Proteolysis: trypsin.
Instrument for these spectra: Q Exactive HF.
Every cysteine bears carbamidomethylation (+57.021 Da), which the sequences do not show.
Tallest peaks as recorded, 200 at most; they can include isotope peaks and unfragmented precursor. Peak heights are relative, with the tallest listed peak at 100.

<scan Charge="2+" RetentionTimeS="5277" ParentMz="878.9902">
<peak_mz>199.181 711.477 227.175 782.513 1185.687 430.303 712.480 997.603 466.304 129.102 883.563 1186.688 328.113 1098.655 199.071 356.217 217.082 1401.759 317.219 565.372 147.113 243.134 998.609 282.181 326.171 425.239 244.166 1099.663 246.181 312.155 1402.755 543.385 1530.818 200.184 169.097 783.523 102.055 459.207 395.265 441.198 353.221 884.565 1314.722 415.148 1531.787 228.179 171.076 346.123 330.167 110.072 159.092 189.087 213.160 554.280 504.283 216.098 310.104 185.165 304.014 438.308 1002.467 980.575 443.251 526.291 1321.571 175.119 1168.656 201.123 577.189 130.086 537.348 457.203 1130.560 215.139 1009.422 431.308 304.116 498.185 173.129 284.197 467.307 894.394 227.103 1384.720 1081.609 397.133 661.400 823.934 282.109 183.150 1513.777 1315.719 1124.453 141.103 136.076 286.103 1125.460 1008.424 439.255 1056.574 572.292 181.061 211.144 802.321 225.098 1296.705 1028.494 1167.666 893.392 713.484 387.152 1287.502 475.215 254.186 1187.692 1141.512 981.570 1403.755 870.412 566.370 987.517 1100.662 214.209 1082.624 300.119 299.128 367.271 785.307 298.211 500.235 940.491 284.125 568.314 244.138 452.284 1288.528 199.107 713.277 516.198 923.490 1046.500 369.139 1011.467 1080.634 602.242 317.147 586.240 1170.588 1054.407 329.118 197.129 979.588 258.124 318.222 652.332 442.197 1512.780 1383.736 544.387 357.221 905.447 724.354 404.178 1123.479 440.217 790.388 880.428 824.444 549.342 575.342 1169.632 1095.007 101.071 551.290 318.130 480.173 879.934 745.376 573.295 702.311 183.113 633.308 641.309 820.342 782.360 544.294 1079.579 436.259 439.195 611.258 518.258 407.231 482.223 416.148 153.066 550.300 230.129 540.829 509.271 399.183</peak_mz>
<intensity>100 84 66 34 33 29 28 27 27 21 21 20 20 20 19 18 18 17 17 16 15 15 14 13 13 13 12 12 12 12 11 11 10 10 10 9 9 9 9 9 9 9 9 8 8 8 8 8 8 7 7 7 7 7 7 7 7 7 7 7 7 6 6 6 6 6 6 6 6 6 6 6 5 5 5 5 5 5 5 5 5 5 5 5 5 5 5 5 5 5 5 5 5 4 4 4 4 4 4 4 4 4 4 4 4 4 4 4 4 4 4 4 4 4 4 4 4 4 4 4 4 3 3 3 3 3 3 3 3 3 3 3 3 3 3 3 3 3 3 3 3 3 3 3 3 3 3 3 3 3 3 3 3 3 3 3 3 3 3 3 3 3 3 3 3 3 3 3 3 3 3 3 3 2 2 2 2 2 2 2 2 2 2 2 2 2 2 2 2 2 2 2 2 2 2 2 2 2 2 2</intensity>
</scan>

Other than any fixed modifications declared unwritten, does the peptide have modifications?
No modification to report.

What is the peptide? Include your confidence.
  IIESESTNTAPAILAVK | 0.99

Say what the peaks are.
102.055 -> E immonium | 129.102 -> y1-H2O | 130.086 -> y1-NH3 | 141.103 -> internal AP-CO | 147.113 -> y1 | 169.097 -> internal AP | 171.076 -> internal ST-H2O | 189.087 -> internal ST | 199.071 -> internal ES-H2O | 199.181 -> a2 | 200.184 -> a2 M+1 | 215.139 -> internal IE-CO | 216.098 -> internal TN | 217.082 -> internal ES | 227.175 -> b2 | 228.179 -> b2 M+1 | 243.134 -> internal IE | 244.138 -> internal IE M+1 | 246.181 -> y2 | 282.181 -> internal PAI | 284.197 -> internal LAV | 286.103 -> internal SES-H2O | 298.211 -> internal AIL | 300.119 -> internal EST-H2O | 304.116 -> internal SES | 312.155 -> internal IES-H2O | 317.147 -> internal TNT | 317.219 -> y3 | 318.130 -> internal EST | 318.222 -> y3 M+1 | 328.113 -> internal ESE-H2O | 329.118 -> internal ESE-H2O M+1 | 330.167 -> internal IES | 346.123 -> internal ESE | 353.221 -> internal APAI | 356.217 -> b3 | 357.221 -> b3 M+1 | 395.265 -> internal PAIL | 404.178 -> internal STNT | 425.239 -> b4-H2O | 430.303 -> y4 | 431.308 -> y4 M+1 | 443.251 -> b4 | 459.207 -> internal IESE | 466.304 -> internal PAILA | 467.307 -> internal PAILA M+1 | 540.829 -> y11-H2O(2+) | 543.385 -> y5 | 544.294 -> a5 | 544.387 -> y5 M+1 | 554.280 -> b5-H2O | 565.372 -> internal PAILAV | 572.292 -> b5 | 573.295 -> b5 M+1 | 641.309 -> b6-H2O | 711.477 -> y7 | 712.480 -> y7 M+1 | 713.484 -> y7 M+2 | 782.513 -> y8 | 783.523 -> y8 M+1 | 883.563 -> y9 | 884.565 -> y9 M+1 | 979.588 -> y10-H2O | 980.575 -> y10-NH3 | 981.570 -> y10-NH3 M+1 | 997.603 -> y10 | 998.609 -> y10 M+1 | 1028.494 -> b10-H2O | 1046.500 -> b10 | 1080.634 -> y11-H2O | 1098.655 -> y11 | 1099.663 -> y11 M+1 | 1100.662 -> y11 M+2 | 1167.666 -> y12-H2O | 1168.656 -> y12-NH3 | 1185.687 -> y12 | 1186.688 -> y12 M+1 | 1187.692 -> y12 M+2 | 1296.705 -> y13-H2O | 1314.722 -> y13 | 1315.719 -> y13 M+1 | 1383.736 -> y14-H2O | 1401.759 -> y14 | 1402.755 -> y14 M+1 | 1403.755 -> y14 M+2 | 1512.780 -> y15-H2O | 1513.777 -> y15-NH3

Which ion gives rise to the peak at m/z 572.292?
The ion observed at m/z 572.292 is b5. It represents the first 5 residues (IIESE), charge 1+.

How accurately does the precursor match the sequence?
A theoretical m/z of 878.9882 puts the error at +2.3 ppm.

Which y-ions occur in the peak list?
y1, y2, y3, y4, y5, y7, y8, y9, y10, y11, y12, y13 and y14.

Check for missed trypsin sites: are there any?
It has none.